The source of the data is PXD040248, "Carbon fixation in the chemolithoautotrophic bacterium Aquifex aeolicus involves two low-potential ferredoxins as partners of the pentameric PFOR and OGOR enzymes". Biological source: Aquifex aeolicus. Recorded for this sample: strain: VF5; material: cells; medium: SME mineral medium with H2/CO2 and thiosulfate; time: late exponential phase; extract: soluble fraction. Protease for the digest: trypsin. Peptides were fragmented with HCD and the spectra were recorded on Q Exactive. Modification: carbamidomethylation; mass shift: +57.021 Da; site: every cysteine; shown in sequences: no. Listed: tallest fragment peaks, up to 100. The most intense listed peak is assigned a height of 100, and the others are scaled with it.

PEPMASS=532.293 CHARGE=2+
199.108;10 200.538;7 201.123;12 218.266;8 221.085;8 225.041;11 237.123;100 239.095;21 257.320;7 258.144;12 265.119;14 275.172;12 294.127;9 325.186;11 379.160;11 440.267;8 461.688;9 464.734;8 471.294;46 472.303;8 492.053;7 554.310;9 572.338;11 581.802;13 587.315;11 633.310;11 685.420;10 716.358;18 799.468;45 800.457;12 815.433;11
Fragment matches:
199.108	int. TP
237.123	a2
258.144	y2-NH3
265.119	b2
275.172	y2
325.186	int. PVQ
379.160	b3
471.294	y4
572.338	y5
685.420	y6
799.468	y7
Peptide: TYNLTPVQK (firm)
Modifications: none
Theoretical neutral mass: 1062.5710 Da
Explained intensity: 58%
Cleavages seen: 5 of 8
Measured neutral mass: 1062.571 Da